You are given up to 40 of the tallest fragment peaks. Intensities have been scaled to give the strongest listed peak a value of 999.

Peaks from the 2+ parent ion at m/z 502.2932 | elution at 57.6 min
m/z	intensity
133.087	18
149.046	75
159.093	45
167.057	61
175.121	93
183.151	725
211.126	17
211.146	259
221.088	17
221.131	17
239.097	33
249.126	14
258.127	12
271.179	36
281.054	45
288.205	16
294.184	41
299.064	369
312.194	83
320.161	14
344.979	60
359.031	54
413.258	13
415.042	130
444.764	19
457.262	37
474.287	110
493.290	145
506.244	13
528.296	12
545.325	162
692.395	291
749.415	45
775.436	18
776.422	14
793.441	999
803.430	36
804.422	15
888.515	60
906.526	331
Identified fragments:
Imm-W: 159.093
y1: 175.121
a2: 183.151
b2: 211.146
TF-CO internal: 221.131
TF internal: 249.126
AW internal: 258.127
y2-NH3: 271.179
y2: 288.205
b3-H2O: 294.184
b3: 312.194
TFA internal: 320.161
y7-H2O(2+): 444.764
y3-NH3: 457.262
y3: 474.287
precursor-H2O(2+): 493.290
TFAW internal: 506.244
y4-NH3: 528.296
y4: 545.325
y5: 692.395
y6-H2O: 775.436
y6-NH3: 776.422
y6: 793.441
y7-H2O: 888.515
y7: 906.526
Interpretation: PLTFAWLR
Estimated confidence: confident
Modifications: none | Molecular formula: C50H74N12O10 | Intensity explained: 78% | Taxon: Homo sapiens | Observed mass: 1002.572 Da | Residues whose order the peaks leave open: none

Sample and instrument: Biological source: Homo sapiens. Fragmentation mode: HCD.